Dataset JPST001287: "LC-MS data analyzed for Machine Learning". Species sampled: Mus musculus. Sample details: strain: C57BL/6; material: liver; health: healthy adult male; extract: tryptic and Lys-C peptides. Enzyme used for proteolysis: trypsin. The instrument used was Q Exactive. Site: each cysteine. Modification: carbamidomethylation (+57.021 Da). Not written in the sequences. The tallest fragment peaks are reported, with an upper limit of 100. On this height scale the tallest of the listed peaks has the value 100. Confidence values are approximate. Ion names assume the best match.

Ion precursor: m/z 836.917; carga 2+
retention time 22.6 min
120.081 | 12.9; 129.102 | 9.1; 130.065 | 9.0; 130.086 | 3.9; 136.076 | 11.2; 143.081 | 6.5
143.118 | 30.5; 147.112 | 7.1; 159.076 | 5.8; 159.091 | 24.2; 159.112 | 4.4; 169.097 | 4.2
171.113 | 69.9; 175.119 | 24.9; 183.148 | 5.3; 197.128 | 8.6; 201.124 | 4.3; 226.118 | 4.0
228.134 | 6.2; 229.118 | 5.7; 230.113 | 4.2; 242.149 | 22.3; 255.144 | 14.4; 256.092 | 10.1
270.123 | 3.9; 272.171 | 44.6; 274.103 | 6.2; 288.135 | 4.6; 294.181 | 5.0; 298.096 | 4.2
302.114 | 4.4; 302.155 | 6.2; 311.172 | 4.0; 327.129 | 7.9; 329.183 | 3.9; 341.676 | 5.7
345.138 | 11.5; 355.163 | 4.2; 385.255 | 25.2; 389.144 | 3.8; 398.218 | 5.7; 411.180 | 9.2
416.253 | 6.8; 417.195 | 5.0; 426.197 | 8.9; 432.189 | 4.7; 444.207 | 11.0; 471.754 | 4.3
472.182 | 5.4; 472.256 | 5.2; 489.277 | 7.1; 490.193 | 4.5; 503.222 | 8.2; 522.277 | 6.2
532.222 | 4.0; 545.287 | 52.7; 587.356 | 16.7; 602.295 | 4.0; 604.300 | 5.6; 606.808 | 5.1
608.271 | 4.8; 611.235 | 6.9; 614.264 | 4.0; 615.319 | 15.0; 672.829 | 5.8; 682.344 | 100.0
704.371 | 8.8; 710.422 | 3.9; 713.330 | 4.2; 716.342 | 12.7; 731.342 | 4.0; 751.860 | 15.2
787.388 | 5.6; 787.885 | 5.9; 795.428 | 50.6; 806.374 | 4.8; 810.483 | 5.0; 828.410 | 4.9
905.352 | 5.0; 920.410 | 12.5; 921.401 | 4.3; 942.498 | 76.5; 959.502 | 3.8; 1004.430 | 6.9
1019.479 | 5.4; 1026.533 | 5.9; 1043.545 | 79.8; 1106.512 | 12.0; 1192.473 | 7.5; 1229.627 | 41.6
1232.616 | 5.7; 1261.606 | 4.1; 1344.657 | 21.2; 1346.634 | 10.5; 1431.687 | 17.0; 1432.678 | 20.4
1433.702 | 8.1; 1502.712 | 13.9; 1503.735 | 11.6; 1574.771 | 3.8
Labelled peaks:
| m/z | ion |
|---|---|
| 682.344 | y5 |
| 1043.545 | y8 |
| 942.498 | y7 |
| 171.113 | b2 |
| 545.287 | y4 |
| 795.428 | y6 |
| 272.171 | y2 |
| 1229.627 | y9 |
| 143.118 | a2 |
| 385.255 | y3 |
| 175.119 | y1 |
| 159.091 | imm. W |
| 242.149 | b3 |
| 1344.657 | y10 |
| 1432.678 | y11+i |
| 1431.687 | y11 |
| 751.860 | y12^2 |
| 615.319 | y9^2 |
| 255.144 | y2-NH3 |
| 1502.712 | y12 |
| 120.081 | imm. F |
| 716.342 | y11^2 |
| 345.138 | int. AASD |
| 444.207 | b5 |
| 256.092 | int. ASD-H2O |
| 411.180 | int. LHC |
| 426.197 | b5-H2O |
| 143.081 | int. AA |
| 522.277 | y8^2 |
| 274.103 | int. ASD |
| 787.885 | y13^2+i |
| 1026.533 | y8-NH3 |
| 159.076 | int. AS |
| 672.829 | y10^2 |
| 398.218 | int. FLH |
| 787.388 | y13^2 |
| 606.808 | y9-NH3^2 |
| 828.410 | precursor-NH3^2 |
| 288.135 | int. WT |
| 490.193 | int. SDWT |
| 302.114 | int. DW |
| 471.754 | y7^2 |
| 713.330 | b7-H2O |
| 298.096 | int. HC |
| 230.113 | int. AAS |
| 731.342 | b7 |
| 311.172 | b4-H2O |
| 329.183 | b4 |
| 270.123 | int. WT-H2O |
| 389.144 | int. SDW |
Suggested sequence: VAASDWTFLHCLPR (prob. 99%)
Modified residues: only the fixed ones
Molecular formula: C76H113N21O20S
Matched intensity: 75%
Bond coverage: 13 of 13
From protein: Ornithine transcarbamylase, mitochondrial (Otc, P11725)
Residues: 293-306
Organism: Mus musculus